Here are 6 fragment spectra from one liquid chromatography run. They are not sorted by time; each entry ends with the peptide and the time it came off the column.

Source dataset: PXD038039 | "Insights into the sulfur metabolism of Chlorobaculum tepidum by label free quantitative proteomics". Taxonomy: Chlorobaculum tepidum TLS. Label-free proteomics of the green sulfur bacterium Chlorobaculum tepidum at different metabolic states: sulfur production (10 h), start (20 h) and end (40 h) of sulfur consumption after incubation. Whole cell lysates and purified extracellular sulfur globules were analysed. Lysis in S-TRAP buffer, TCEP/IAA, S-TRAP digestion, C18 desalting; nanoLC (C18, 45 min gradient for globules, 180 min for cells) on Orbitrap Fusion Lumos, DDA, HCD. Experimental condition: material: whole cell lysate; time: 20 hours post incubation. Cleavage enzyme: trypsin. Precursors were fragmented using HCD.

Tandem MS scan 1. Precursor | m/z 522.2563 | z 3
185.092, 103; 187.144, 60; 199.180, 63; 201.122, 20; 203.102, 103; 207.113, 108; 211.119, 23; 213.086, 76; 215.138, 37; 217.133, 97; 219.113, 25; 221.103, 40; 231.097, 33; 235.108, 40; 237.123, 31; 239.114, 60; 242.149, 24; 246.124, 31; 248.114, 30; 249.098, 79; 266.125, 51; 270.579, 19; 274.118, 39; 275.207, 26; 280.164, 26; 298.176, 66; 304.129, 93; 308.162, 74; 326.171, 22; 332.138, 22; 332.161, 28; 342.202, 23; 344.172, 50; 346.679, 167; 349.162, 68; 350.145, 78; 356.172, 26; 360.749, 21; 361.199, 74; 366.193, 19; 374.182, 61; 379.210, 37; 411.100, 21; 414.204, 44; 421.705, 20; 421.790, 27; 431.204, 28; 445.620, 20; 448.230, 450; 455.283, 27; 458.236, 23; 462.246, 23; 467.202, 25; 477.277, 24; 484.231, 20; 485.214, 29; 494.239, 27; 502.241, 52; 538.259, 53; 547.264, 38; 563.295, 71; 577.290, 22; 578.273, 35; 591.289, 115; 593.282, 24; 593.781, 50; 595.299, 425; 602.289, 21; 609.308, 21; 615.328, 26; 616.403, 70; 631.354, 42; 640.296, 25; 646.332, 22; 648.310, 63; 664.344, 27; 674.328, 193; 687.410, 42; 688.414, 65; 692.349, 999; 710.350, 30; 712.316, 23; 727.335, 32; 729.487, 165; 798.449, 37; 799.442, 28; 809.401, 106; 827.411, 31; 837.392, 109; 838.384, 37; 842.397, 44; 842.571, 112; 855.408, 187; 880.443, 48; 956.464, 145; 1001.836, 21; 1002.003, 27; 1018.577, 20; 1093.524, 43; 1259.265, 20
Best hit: ETIQHTYPFSWR
ID confidence: firm
Close rivals: none in contention
Peak labels:
* 692.349 = y5
* 448.230 = y3
* 595.299 = y4
* 855.408 = y6
* 346.679 = y5++
* 956.464 = y7
* 591.289 = b5-H2O
* 207.113 = int(FS-CO)
* 203.102 = a2
* 213.086 = b2-H2O
* 361.199 = y2
* 187.144 = int(TI-CO)
* 239.114 = int(HT)
* 538.259 = y8-H2O++
* 266.125 = int(QH)
* 593.781 = b10-H2O++
* 344.172 = y2-NH3
* 1093.524 = y8
* 221.103 = int(HT-H2O)
* 235.108 = int(FS)
* 274.118 = int(SW)
* 547.264 = y8++
* 379.210 = int(IQH)
* 838.384 = y6-NH3
* 215.138 = int(TI)
* 578.273 = y4-NH3
* 231.097 = b2
* 246.124 = int(SW-CO)
* 710.350 = b6
* 332.161 = int(PFS)
* 431.204 = y3-NH3
* 242.149 = int(IQ)
* 211.119 = int(HT-CO)
* 326.171 = b3-H2O
* 577.290 = y4-H2O
* 602.289 = y9-H2O++
RT: 109.2 min

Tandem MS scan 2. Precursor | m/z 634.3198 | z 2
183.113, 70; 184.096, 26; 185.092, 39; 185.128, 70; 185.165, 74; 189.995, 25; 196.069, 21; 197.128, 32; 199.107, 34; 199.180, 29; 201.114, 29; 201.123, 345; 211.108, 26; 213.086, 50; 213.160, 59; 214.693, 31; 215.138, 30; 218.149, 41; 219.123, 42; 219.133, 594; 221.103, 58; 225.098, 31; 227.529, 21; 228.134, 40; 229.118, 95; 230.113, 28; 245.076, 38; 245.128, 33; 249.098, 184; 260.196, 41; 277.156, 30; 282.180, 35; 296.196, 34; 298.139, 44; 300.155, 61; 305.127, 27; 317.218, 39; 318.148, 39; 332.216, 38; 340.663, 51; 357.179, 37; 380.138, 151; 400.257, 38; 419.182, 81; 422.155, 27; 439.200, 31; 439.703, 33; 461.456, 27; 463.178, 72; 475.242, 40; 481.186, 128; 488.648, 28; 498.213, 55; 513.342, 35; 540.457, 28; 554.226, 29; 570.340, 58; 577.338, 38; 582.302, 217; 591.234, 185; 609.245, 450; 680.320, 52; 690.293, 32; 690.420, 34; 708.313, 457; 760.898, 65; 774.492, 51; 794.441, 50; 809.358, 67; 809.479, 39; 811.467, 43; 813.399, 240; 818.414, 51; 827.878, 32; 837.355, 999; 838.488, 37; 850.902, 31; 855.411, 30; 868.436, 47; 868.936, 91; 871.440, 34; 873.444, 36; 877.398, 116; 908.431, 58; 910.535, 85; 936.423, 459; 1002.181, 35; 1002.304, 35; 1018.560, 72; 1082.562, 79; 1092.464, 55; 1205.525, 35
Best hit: [-17.0265]-QHMTQVEVLSL
ID confidence: firm
Close rivals: none in contention
Peak labels:
* 837.355 = b7
* 219.133 = y2
* 936.423 = b8
* 708.313 = b6
* 609.245 = b5
* 201.123 = y2-H2O
* 591.234 = b5-H2O
* 249.098 = b2
* 380.138 = b3
* 481.186 = b4
* 229.118 = int(VE)
* 419.182 = b7++
* 185.165 = int(VL-CO)
* 463.178 = b4-H2O
* 809.358 = a7
* 213.160 = int(VL)
* 221.103 = a2
* 908.431 = a8
* 498.213 = int(HMTQ)
* 680.320 = a6
* 228.134 = int(QV)
* 332.216 = y3
* 357.179 = int(QVE)
* 230.113 = int(TQ)
* 305.127 = b5++
* 211.108 = int(VE-H2O)
RT: 146.3 min

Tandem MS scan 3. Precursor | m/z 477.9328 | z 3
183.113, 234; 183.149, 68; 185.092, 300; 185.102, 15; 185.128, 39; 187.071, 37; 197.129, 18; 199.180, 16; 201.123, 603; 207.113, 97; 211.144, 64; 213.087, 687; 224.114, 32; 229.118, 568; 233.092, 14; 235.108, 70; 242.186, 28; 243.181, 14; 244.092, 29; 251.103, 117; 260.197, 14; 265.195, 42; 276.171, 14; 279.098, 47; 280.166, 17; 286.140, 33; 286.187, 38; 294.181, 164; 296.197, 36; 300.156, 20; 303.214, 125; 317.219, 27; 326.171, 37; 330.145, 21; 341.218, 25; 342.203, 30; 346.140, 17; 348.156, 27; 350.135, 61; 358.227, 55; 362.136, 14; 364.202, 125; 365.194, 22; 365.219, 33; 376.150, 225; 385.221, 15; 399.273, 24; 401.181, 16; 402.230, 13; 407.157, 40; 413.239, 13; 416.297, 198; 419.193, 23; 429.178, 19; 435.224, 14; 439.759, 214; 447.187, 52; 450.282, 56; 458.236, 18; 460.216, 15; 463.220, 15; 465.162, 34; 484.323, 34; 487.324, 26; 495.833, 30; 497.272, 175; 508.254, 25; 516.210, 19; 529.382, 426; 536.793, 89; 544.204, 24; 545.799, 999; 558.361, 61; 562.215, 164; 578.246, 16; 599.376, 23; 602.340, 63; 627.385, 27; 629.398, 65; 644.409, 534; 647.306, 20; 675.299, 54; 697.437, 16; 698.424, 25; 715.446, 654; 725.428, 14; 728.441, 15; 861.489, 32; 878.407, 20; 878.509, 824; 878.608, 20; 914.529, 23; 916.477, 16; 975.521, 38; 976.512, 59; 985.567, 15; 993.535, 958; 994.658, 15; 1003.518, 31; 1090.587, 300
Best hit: LDLPDYADILKR
ID confidence: firm
Close rivals: none in contention
Peak labels:
* 545.799 = y9++
* 993.535 = y8
* 878.509 = y7
* 213.087 = int(PD)
* 715.446 = y6
* 201.123 = a2
* 229.118 = b2
* 644.409 = y5
* 529.382 = y4
* 185.092 = int(PD-CO)
* 1090.587 = y9
* 376.150 = int(PDY)
* 439.759 = y7++
* 416.297 = y3
* 497.272 = y8++
* 562.215 = int(PDYAD)
* 303.214 = y2
* 364.202 = y9+++
* 251.103 = int(DY-CO)
* 207.113 = int(YA-CO)
* 536.793 = y9-H2O++
* 235.108 = int(YA)
* 183.149 = int(LP-CO)
* 211.144 = int(LP)
* 602.340 = y10++
* 350.135 = int(DYA)
* 976.512 = y8-NH3
* 358.227 = y6++
* 675.299 = int(PDYADI)
* 447.187 = int(PDYA)
* 279.098 = int(DY)
* 265.195 = y4++
* 286.187 = y2-NH3
* 975.521 = y8-H2O
* 326.171 = int(DLP)
* 187.071 = int(AD)
* 465.162 = int(DYAD)
* 861.489 = y7-NH3
* 342.203 = b3
* 242.186 = int(LK)
* 627.385 = y5-NH3
* 698.424 = y6-NH3
* 399.273 = y3-NH3
* 300.156 = int(ADI)
* 697.437 = y6-H2O
* 463.220 = int(YADI)
* 413.239 = int(ADIL)
RT: 139.7 min

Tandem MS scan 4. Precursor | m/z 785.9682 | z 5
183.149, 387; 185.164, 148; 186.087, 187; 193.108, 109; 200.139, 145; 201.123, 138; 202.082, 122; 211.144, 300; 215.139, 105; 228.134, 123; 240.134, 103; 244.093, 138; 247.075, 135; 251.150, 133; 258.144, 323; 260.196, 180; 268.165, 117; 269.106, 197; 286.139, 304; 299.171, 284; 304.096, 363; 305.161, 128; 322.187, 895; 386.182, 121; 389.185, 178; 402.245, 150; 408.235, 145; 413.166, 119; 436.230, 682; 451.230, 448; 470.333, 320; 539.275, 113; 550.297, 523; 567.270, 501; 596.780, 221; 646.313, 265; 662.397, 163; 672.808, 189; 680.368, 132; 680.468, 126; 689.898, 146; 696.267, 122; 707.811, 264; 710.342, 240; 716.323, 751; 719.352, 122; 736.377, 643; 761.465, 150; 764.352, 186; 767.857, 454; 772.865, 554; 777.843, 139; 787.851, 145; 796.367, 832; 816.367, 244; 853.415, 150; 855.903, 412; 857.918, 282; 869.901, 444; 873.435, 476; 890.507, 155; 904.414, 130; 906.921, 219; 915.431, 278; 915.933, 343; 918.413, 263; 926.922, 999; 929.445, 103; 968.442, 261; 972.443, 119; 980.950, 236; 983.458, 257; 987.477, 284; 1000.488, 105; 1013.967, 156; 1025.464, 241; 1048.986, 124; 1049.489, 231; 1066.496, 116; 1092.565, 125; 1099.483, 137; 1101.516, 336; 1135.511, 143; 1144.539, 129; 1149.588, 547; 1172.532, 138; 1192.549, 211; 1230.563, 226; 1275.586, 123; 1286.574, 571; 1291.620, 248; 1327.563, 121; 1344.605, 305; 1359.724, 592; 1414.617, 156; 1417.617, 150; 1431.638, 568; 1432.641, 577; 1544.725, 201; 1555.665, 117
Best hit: NALHMPDRQEVQDGFNIMDGLLSNENNHWVEFR
ID confidence: firm
Close rivals: none in contention
Peak labels:
* 926.922 = b16++
* 322.187 = y2
* 796.367 = b14++
* 716.323 = y11++
* 436.230 = b4
* 736.377 = y5
* 1432.641 = y11 iso1
* 1431.638 = y11
* 772.865 = y12++
* 550.297 = y4
* 567.270 = b5
* 873.435 = y6
* 767.857 = b13++
* 451.230 = y3
* 869.901 = b15++
* 304.096 = int(MDG)
* 915.933 = y15++ iso1
* 1101.516 = y8
* 1344.605 = y10
* 286.139 = int(DGL)
* 987.477 = y7
* 299.171 = b3
* 857.918 = y14++
* 915.431 = y15++
* 646.313 = b11++
* 707.811 = y11-NH3++
* 983.458 = b17++
* 1291.620 = b11
* 710.342 = b12++
* 980.950 = y16++
* 1049.489 = b18++ iso1
* 1230.563 = y9
* 596.780 = b10++
* 906.921 = y15-NH3++
* 1192.549 = b10
* 1544.725 = y12
* 269.106 = int(HM)
* 672.808 = y10++
* 186.087 = b2
* 764.352 = y12-NH3++
* 1414.617 = y11-NH3
* 200.139 = int(VQ-CO)
* 408.235 = a4
* 787.851 = b14-NH3++
* 201.123 = int(LS)
* 244.093 = int(QD)
* 247.075 = int(MD)
* 251.150 = int(LH)
* 305.161 = y2-NH3
* 1048.986 = b18++
* 228.134 = int(VQ)
* 202.082 = int(SN)
* 719.352 = y5-NH3
* 972.443 = y16-NH3++
* 539.275 = a5
RT: 177.2 min

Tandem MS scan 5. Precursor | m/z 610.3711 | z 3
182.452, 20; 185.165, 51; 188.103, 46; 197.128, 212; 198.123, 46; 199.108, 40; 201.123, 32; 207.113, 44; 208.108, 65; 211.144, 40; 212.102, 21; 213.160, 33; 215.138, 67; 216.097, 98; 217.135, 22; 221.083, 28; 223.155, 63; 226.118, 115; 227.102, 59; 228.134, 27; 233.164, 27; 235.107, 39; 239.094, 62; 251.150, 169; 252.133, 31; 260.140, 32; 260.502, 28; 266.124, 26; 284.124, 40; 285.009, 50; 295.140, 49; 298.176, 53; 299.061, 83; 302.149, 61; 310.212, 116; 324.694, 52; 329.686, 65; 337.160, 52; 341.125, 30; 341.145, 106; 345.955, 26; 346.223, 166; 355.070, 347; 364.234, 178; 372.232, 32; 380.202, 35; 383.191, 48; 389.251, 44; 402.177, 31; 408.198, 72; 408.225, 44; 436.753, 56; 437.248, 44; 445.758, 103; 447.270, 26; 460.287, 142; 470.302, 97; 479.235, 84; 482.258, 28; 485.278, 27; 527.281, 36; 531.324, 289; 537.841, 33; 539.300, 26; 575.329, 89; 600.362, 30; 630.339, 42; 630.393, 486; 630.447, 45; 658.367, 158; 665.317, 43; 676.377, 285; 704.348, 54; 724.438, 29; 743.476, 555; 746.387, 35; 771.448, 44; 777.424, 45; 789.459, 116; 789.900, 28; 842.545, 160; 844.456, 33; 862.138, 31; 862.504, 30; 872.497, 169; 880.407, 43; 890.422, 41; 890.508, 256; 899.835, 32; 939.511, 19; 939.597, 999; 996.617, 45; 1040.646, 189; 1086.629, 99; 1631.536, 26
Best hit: HLLPNTLTPVIVAATLR
ID confidence: firm
Close rivals: none in contention
Peak labels:
* 939.597 = y9
* 743.476 = y7
* 630.393 = y6
* 531.324 = y5
* 676.377 = b6
* 890.508 = b8
* 197.128 = int(PV)
* 1040.646 = y10
* 364.234 = b3
* 251.150 = b2
* 872.497 = b8-H2O
* 346.223 = b3-H2O
* 842.545 = y8
* 658.367 = b6-H2O
* 460.287 = y4
* 789.459 = b7
* 310.212 = int(PVI)
* 445.758 = b8++
* 1086.629 = b10
* 216.097 = int(NT)
* 470.302 = y9++
* 575.329 = b5
* 215.138 = int(TL)
* 329.686 = b6-H2O++
* 223.155 = a2
* 436.753 = b8-H2O++
* 298.176 = int(TPV)
* 185.165 = int(VI-CO)
* 188.103 = int(NT-CO)
* 389.251 = y3
* 437.248 = b8-NH3++
* 771.448 = b15++
* 199.108 = int(TP)
* 211.144 = int(LP)
* 527.281 = int(PNTLT)
* 213.160 = int(VI)
* 600.362 = b11++
* 724.438 = y14-H2O++
* 485.278 = b9-H2O++
* 212.102 = int(PN)
RT: 178.6 min

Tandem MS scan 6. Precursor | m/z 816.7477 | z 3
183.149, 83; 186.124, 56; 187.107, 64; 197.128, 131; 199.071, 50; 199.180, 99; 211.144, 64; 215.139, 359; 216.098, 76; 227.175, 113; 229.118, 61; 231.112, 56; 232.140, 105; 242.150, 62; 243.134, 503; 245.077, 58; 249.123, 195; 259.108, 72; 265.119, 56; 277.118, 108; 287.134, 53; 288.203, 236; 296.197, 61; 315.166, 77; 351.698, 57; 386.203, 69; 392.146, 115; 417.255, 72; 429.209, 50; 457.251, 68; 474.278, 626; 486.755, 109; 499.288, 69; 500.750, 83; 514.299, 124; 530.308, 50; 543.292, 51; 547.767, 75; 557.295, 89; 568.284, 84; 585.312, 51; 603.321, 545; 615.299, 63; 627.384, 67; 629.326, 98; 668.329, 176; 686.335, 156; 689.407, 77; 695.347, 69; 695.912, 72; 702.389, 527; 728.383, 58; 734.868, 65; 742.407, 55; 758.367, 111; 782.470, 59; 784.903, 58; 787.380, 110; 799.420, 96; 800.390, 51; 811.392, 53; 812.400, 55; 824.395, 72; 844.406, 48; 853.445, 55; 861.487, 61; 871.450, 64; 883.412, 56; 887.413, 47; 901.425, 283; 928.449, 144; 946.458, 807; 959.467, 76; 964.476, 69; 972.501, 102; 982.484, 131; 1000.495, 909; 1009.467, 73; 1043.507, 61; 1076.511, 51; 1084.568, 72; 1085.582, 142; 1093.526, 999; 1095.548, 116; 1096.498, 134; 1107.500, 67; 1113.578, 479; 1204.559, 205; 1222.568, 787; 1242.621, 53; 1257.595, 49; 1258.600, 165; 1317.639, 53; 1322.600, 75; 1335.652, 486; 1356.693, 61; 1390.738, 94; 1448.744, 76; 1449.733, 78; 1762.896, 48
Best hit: IEEDKATGGVILEFEDVEGGGKR
ID confidence: firm
Close rivals: none in contention
Peak labels:
* 1093.526 = y10
* 1000.495 = b10
* 946.458 = y9
* 1222.568 = y11
* 474.278 = y5
* 603.321 = y6
* 702.389 = y7
* 243.134 = b2
* 1335.652 = y12
* 1113.578 = b11
* 215.139 = a2
* 901.425 = b9
* 1204.559 = y11-H2O
* 249.123 = int(EF-CO)
* 668.329 = y12++
* 686.335 = b6
* 928.449 = y9-H2O
* 1085.582 = a11
* 982.484 = b10-H2O
* 392.146 = int(FED)
* 227.175 = int(IL)
* 787.380 = b7
* 277.118 = int(EF)
* 972.501 = a10
* 199.180 = int(IL-CO)
* 557.295 = b11++
* 500.750 = b10++
* 315.166 = int(DKA)
* 216.098 = int(TGG)
* 1448.744 = y13
* 259.108 = int(EF-H2O)
* 417.255 = y4
* 457.251 = y5-NH3
* 615.299 = b5
* 229.118 = int(VE)
* 245.077 = int(ED)
* 351.698 = y7++
* 883.412 = b9-H2O
* 186.124 = int(GK)
* 287.134 = int(ATGG)
* 1317.639 = y12-H2O
* 585.312 = y6-H2O
* 800.390 = y8-NH3
* 1762.896 = y17
* 844.406 = b8
RT: 124.0 min